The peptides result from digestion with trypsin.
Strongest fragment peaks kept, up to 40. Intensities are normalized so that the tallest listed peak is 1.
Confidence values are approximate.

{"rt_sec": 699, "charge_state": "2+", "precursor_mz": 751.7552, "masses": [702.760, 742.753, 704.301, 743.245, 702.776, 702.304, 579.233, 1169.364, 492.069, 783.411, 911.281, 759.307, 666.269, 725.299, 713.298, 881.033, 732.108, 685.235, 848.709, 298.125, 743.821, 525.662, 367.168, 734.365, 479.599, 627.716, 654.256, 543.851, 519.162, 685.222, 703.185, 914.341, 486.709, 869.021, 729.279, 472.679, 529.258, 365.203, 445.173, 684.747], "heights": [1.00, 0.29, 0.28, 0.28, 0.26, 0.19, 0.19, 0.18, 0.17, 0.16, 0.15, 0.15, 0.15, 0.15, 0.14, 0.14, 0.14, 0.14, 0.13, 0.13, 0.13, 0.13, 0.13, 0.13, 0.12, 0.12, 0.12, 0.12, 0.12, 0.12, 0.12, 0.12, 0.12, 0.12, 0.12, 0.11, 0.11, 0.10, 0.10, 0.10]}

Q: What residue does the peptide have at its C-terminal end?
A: It is aspartate (D).

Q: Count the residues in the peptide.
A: Length: 12 residues.

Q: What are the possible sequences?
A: GFEEEHKDS[Phospho]DDD (confident, 99%)

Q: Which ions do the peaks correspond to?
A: 445.17 is b4-H2O+ | 486.71 is b8++ | 627.72 is b10++ | 685.24 is b11++ | 702.76 is precursor-H3PO4++ | 729.28 is b6+ | 742.75 is precursor-H2O++ | 743.25 is precursor-NH3++ | 911.28 is y7+ | 1169.36 is y9+

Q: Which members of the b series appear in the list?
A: b6, b8, b10 and b11.

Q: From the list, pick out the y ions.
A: y7 and y9.

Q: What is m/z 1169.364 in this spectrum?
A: The m/z 1169.364 peak is y9+, meaning the last 9 residues (EEHKDSDDD), charge 1+.